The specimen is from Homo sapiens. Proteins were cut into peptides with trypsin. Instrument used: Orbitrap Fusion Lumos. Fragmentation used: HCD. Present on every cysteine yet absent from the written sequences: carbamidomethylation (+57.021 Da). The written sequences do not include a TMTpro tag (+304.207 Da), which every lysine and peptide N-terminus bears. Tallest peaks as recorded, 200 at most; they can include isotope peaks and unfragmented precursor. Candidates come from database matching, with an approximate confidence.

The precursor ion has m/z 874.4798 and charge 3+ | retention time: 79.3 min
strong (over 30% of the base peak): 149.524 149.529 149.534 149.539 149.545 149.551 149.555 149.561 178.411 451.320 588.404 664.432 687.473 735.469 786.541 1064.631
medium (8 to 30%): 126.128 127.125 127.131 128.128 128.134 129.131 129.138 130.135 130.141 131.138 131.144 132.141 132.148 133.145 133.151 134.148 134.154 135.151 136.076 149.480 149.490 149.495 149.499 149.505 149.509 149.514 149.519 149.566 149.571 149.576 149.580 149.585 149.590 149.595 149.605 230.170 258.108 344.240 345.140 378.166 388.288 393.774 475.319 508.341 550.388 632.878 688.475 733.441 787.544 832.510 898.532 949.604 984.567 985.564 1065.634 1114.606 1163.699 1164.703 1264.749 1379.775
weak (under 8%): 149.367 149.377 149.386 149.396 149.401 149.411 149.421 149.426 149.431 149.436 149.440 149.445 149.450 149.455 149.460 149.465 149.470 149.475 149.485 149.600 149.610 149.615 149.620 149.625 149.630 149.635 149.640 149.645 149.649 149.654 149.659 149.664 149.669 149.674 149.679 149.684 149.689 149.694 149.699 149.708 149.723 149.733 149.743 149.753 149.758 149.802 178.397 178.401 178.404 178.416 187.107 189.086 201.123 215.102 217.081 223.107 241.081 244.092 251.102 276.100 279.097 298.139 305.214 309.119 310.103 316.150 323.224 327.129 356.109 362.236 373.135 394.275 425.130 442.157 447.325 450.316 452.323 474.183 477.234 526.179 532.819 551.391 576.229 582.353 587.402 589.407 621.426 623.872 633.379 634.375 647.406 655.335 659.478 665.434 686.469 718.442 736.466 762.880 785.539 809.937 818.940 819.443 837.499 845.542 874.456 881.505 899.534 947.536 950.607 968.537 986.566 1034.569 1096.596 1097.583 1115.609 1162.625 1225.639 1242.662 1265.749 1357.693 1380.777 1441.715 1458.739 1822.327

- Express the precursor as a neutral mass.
  The calculation (m/z − 1.00728) × 3 returns 2620.418 Da.

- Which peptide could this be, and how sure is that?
    GIIVVYDVTDQESYANVK | 99%

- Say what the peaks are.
  y1 (451.320) | y2 (550.388) | y3 (664.432) | y4 (735.469) | y5 (898.532) | y6 (985.564) | y7 (1114.606) | y8 (1242.662) | y9 (1357.693) | y10 (1458.739) | b1 (362.236) | b2 (475.319) | b3 (588.404) | b4 (687.473) | b5 (786.541) | b6 (949.604) | b7 (1064.631) | b8 (1163.699) | b9 (1264.749) | b10 (1379.775) | y3-NH3 (647.406) | y4-NH3 (718.442) | y5-NH3 (881.505) | y6-NH3 (968.537) | y7-H2O (1096.596) | y7-NH3 (1097.583) | y8-NH3 (1225.639) | y10-NH3 (1441.715) | a2 (447.325) | a4 (659.478) | internal DV-CO (187.107) | internal TD-CO (189.086) | internal VT (201.123) | internal DV (215.102) | internal TD (217.081) | internal SY-CO (223.107) | internal DQ (244.092) | internal SY (251.102) | internal QE (258.108) | internal YD (279.097) | internal DVT-H2O (298.139) | internal DVT (316.150) | internal TDQ-H2O (327.129) | internal TDQ (345.140) | internal DQE (373.135) | internal VYD (378.166) | internal TDQE (474.183) | internal VVYD (477.234) | immonium Y (136.076) | tag ion (305.214) | reporter (126.128) | reporter (127.125) | reporter (127.131) | reporter (128.128) | reporter (128.134) | reporter (129.131) | reporter (129.138) | reporter (130.135) | reporter (130.141) | reporter (131.138) | reporter (131.144) | reporter (132.141) | reporter (132.148) | reporter (133.145) | reporter (133.151) | reporter (134.148) | reporter (134.154) | reporter (135.151) | y1 isotope (452.323) | y2 isotope (551.391) | b3 isotope (589.407) | y3 isotope (665.434) | b4 isotope (688.475) | y4 isotope (736.466) | b5 isotope (787.544) | y5 isotope (899.534) | b6 isotope (950.607) | y6 isotope (986.566) | b7 isotope (1065.634) | y7 isotope (1115.609) | b8 isotope (1164.703) | b9 isotope (1265.749) | b10 isotope (1380.777)

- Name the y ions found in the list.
  y1, y2, y3, y4, y5, y6, y7, y8, y9 and y10.

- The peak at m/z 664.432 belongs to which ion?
  At m/z 664.432 the ion is y3, which denotes the last 3 residues (NVK), charge 1+.

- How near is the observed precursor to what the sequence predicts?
  Error in ppm: -2.7 (calculated m/z 874.4821).

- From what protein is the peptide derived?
  Ras-related protein Rab-1B (RAB1B, Q9H0U4), residues 83 to 100.